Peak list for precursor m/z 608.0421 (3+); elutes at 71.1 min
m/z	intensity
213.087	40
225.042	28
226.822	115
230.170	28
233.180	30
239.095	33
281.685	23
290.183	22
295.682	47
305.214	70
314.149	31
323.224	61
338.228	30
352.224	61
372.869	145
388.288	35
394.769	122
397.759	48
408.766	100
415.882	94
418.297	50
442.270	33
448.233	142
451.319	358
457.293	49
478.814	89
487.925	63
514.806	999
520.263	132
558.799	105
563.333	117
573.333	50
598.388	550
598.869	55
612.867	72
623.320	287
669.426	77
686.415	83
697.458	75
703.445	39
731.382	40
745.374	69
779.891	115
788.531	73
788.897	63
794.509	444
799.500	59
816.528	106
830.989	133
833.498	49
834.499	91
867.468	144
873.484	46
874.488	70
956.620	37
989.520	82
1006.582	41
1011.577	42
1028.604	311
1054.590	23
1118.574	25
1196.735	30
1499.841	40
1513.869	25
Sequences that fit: {"[TMTpro]-REIIPDPVFK[TMTpro]": "99%"}
Chemical formula: C73[13C]14H142N16[15N]4O21; Mass error: +1.9 ppm; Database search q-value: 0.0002; Observed mass: 1821.104 Da; Order not shown by the fragments: R1-E2
Labelled peaks:
213.087	40	internal PD
225.042	28	unknown
226.822	115	unknown
230.170	28	unknown
233.180	30	unknown
239.095	33	unknown
281.685	23	unknown
290.183	22	unknown
295.682	47	b2^2+
305.214	70	tag ion
314.149	31	unknown
323.224	61	unknown
338.228	30	unknown
352.224	61	b3^2+
372.869	145	unknown
388.288	35	unknown
394.769	122	unknown
397.759	48	y4^2+
408.766	100	b4^2+
415.882	94	unknown
418.297	50	unknown
442.270	33	unknown
448.233	142	unknown
451.319	358	y1
457.293	49	b5^2+
478.814	89	unknown
487.925	63	unknown
514.806	999	b6^2+
520.263	132	unknown
558.799	105	unknown
563.333	117	b7^2+
573.333	50	b2-NH3
598.388	550	y2
598.869	55	unknown
612.867	72	b8^2+
623.320	287	unknown
669.426	77	unknown
686.415	83	unknown
697.458	75	y3
703.445	39	b3
731.382	40	unknown
745.374	69	unknown
779.891	115	unknown
788.531	73	a4
788.897	63	unknown
794.509	444	y4
799.500	59	b4-NH3
816.528	106	b4
830.989	133	unknown
833.498	49	unknown
834.499	91	unknown
867.468	144	unknown
873.484	46	unknown
874.488	70	unknown
956.620	37	unknown
989.520	82	unknown
1006.582	41	y6
1011.577	42	b6-NH3
1028.604	311	b6
1054.590	23	unknown
1118.574	25	unknown
1196.735	30	unknown
1499.841	40	unknown
1513.869	25	unknown

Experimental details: The biological source of the sample is Bdellovibrio bacteriovorus HD100. Sample conditions: strain: HD100 and K-12 MG1655; material: cell pellet; genotype: wild type; medium: Ca/HEPES buffer. Protease for the digest: trypsin. Measured on Orbitrap Fusion Lumos.